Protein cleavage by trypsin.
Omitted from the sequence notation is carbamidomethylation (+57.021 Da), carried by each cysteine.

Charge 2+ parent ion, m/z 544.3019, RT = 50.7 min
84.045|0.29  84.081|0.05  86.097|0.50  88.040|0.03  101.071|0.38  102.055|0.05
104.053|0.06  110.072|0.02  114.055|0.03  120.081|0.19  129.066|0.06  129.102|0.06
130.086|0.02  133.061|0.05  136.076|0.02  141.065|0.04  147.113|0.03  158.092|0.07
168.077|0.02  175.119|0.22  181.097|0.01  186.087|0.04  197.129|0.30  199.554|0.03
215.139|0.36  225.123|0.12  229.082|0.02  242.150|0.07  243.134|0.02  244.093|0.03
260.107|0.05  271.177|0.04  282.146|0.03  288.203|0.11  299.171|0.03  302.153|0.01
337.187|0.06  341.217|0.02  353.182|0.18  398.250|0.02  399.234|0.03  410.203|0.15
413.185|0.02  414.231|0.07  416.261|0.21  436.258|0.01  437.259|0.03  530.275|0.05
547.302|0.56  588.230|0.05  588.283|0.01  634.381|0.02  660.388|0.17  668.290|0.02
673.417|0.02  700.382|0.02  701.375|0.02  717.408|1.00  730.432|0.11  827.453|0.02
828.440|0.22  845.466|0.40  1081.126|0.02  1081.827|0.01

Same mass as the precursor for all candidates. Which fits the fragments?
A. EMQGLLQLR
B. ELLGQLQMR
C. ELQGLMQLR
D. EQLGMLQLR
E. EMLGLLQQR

C, namely ELQGLMQLR.

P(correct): 0.99
Peak assignments: immonium E-H2O (84.045) | immonium L/I (86.097) | immonium Q (101.071) | a1 (102.055) | immonium M (104.053) | y1-NH3 (158.092) | y1 (175.119) | int. QG (186.087) | a2 (215.139) | b2-H2O (225.123) | int. LQ (242.150) | b2 (243.134) | int. MQ (260.107) | y2-NH3 (271.177) | y2 (288.203) | int. LQG (299.171) | int. GLM (302.153) | b3-H2O (353.182) | y3-H2O (398.250) | y3-NH3 (399.234) | b4-H2O (410.203) | y3 (416.261) | y4-NH3 (530.275) | y4 (547.302) | y5 (660.388) | y6-NH3 (700.382) | y6 (717.408) | y7-NH3 (828.440) | y7 (845.466)